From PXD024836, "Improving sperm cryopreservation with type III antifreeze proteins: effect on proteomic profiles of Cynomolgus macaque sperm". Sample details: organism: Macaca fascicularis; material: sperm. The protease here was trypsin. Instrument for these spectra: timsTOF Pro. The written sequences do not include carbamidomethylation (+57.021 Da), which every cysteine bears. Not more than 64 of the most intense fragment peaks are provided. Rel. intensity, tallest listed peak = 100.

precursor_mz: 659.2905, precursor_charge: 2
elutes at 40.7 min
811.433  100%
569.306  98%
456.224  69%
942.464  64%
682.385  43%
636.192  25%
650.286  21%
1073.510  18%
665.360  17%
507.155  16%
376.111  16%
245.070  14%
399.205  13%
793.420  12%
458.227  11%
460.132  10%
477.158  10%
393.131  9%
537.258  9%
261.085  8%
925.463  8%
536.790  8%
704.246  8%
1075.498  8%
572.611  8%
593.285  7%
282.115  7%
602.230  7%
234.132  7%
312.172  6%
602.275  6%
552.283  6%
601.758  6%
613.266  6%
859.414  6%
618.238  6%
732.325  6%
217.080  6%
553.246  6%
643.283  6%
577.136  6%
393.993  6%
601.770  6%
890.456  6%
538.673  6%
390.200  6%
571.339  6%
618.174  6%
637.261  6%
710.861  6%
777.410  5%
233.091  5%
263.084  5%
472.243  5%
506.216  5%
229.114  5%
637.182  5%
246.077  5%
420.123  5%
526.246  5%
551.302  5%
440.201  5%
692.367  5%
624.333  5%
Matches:
#1 DEMMELLGSHR | 99%
Mods: none
Calculated monoisotopic mass: 1316.5853 Da
Error: -14.3 ppm
Cleavage: one end was not made by the enzyme
Residues whose order the peaks leave open: H10-R11
Fragment ions: {"a2": 217.080, "EM-CO internal": 233.091, "b2": 245.070, "EM internal": 261.085, "MM internal": 263.084, "GSH internal": 282.115, "y2": 312.172, "b3": 376.111, "y3": 399.205, "y4": 456.224, "b4": 507.155, "y9++": 537.258, "y5-H2O": 551.302, "y5-NH3": 552.283, "y5": 569.306, "y10++": 601.770, "y10++ iso1": 602.275, "b5-H2O": 618.174, "b5": 636.192, "parent-H2O++": 650.286, "y6-NH3": 665.360, "y6": 682.385, "y7-H2O": 793.420, "y7": 811.433, "y8": 942.464, "y9": 1073.510}